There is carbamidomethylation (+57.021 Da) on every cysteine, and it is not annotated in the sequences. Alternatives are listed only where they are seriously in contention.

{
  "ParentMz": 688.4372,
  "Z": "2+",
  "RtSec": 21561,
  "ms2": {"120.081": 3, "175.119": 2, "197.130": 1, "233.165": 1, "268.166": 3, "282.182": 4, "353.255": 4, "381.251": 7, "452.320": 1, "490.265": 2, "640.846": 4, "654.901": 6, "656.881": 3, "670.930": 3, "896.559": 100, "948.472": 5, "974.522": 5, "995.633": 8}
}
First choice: VPALVPAVLDLLR
Certainty: very likely, 90%
Molecular formula: C65H114N16O16
Monoisotopic mass: 1374.8599 Da
Error: -0.0 ppm
Bonds covered: 5 of 12
Source protein: Uncharacterized protein (BN1205_041310, V4ZDF1)
Position in protein: 995-1007
Order taken from the database: V1-P2, P6-L12
Marked peaks: 896.56 y8, 995.63 y9, 381.25 b4, 353.26 a4, 282.18 internal-PAL, 268.17 b3, 175.12 y1, 197.13 b2

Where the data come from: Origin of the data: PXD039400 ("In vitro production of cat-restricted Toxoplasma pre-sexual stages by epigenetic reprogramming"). Organisms in this study: Homo sapiens and Toxoplasma gondii RH. Sample details: strain: RH AP2XII-1 mAID / AP2XI-2 mAID; material: infected human foreskin fibroblast cells; genotype: AP2XII-1 and AP2XI-2 conditional double knockdown (auxin-inducible degron); treatment: indole-3-acetic acid (AP2 depletion); time: 48 h; medium: DMEM with 10% fetal bovine serum. enzyme=trypsin. Tandem mass spectra were obtained on Q Exactive HF.